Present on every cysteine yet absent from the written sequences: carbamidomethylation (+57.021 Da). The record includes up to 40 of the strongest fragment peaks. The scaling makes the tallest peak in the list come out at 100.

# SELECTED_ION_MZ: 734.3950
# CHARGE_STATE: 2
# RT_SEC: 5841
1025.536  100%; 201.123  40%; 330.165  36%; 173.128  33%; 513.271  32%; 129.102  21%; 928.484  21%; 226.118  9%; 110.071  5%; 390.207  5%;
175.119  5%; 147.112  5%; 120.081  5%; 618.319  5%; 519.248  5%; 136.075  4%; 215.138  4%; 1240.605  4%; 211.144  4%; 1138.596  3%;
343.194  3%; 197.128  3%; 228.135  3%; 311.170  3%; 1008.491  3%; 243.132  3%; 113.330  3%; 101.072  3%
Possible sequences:
* SLELPPNVVEGSAR, probability 0.99
Modifications: none | Chemical formula: C63H106N18O22 | Calculated mass: 1466.7729 Da | Precursor mass error: +1.7 ppm | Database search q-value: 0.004
Annotated peaks: 173.128 a2; 175.119 y1; 201.123 b2; 211.144 internal-LP; 215.138 internal-LE-CO; 243.132 internal-LE; 311.170 internal-PNV; 330.165 b3; 390.207 y4; 513.271 y10++; 519.248 y5; 618.319 y6; 928.484 y9; 1025.536 y10

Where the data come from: Digest: trypsin. Analysis was carried out on Q Exactive Plus.